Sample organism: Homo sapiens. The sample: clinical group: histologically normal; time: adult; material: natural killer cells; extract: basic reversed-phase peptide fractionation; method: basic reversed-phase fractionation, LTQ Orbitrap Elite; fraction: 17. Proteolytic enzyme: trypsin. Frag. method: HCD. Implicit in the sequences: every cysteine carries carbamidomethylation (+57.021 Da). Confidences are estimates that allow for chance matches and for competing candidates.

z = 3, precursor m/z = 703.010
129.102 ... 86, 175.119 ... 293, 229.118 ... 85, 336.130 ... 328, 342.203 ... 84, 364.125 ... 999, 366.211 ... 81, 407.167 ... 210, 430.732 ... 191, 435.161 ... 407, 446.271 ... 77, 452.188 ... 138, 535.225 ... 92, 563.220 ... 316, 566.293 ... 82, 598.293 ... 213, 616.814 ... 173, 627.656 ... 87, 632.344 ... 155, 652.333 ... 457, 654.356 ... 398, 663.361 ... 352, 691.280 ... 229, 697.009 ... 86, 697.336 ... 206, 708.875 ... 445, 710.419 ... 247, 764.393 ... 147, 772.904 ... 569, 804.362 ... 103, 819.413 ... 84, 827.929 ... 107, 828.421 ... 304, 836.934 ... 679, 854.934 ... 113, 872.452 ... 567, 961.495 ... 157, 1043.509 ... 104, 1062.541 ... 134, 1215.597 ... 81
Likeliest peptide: (-17.03)-QDHAQQLATAAEEREASLR (0.99)
Modified residues: cyclisation to pyroglutamate on the N-terminus | Formula: C86H139N29O33 | Monoisotopic mass: 2106.0090 Da | Bond coverage: 12 of 18 | Organism: Homo sapiens | Precursor neutral mass: 2106.008 Da | Residues the ladder does not order: Q1-D2, A10-E12, R14-E15, A16-L18
Peak annotations: 364.125 = b3, 836.934 = y15++, 772.904 = y14++, 872.452 = y16++, 652.333 = y12++, 708.875 = y13++, 435.161 = b4, 336.130 = a3, 563.220 = b5, 828.421 = y15-NH3++, 175.119 = y1, 691.280 = b6, 407.167 = a4, 697.336 = precursor-NH3+++, 430.732 = y7++, 616.814 = y11++, 764.393 = y14-NH3++, 452.188 = internal DHAQ, 827.929 = y15-H2O++, 1043.509 = y9-NH3, 804.362 = b7, 535.225 = a5, 627.656 = y17+++, 697.009 = precursor-H2O+++, 566.293 = y10++, 366.211 = y6++, 1215.597 = y11-NH3, 446.271 = y4